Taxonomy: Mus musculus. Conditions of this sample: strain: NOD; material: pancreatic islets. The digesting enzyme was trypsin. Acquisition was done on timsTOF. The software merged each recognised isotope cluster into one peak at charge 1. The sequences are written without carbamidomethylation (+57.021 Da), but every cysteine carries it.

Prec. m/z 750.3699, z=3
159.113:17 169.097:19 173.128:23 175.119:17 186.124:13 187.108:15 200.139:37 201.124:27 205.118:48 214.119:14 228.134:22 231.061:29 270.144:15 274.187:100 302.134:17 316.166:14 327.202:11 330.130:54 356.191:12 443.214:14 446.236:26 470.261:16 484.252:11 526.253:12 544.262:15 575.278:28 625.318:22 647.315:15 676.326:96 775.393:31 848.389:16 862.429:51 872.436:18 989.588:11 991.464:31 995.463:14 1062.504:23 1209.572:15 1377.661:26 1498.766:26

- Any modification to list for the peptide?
  Yes, as follows: deamidation on N1.

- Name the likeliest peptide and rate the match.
  N(+0.98)DVITVQTPAFAESVTEGDVR (confidence 0.98)

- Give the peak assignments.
  274.187 y2
676.326 y6
330.130 b3
862.429 y8
200.139 int(VQ-CO)
991.464 y9
775.393 y7
231.061 b2
575.278 y5
201.124 int(TV)
1377.661 y13
446.236 y4
173.128 int(TV-CO)
1062.504 y10
625.318 b6-H2O
228.134 int(VQ)
169.097 int(PA)
872.436 b8
159.113 int(SV-CO)
175.119 y1
302.134 a3
1209.572 y11
270.144 int(TPA)
544.262 b5
187.108 int(SV)
443.214 b4
316.166 int(PAF)
526.253 b5-H2O

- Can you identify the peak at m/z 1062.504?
  Peak at m/z 1062.504, assigned y10: the last 10 residues (AESVTEGDVR), charge 1+.